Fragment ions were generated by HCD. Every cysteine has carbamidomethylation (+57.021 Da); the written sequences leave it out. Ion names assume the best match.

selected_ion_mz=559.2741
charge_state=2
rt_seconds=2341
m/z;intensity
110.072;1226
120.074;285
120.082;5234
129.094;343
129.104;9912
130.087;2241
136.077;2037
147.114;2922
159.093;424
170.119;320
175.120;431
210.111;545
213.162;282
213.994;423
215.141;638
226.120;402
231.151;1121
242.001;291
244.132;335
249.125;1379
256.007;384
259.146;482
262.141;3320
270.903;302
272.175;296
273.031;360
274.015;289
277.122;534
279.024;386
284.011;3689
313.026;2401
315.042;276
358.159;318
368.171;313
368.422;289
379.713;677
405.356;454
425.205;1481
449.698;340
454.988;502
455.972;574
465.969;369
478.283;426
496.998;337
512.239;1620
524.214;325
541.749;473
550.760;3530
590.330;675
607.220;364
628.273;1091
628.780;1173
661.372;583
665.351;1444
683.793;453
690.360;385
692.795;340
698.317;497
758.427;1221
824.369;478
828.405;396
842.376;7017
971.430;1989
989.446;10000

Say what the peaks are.
Imm-F = 120.082; y(1)-H2O = 129.104; y(1)-NH3 = 130.087; Imm-Y = 136.077; y(1) = 147.114; Imm-W = 159.093; y(2)-H2O = 244.132; b(2)-NH3 = 259.146; y(2) = 262.141; y(3) = 425.205; y(4) = 512.239; int(SWSY) = 524.214; parent-NH3++ = 550.760; y(5) = 698.317; y(7)-H2O = 824.369; y(7) = 842.376; b(8) = 971.430; y(8) = 989.446

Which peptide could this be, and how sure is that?
1) KFGSWSYDK, probability 0.99

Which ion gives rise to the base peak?
Ion: y(8). m/z: 989.446. Corresponds to the last 8 residues (FGSWSYDK), charge 1+.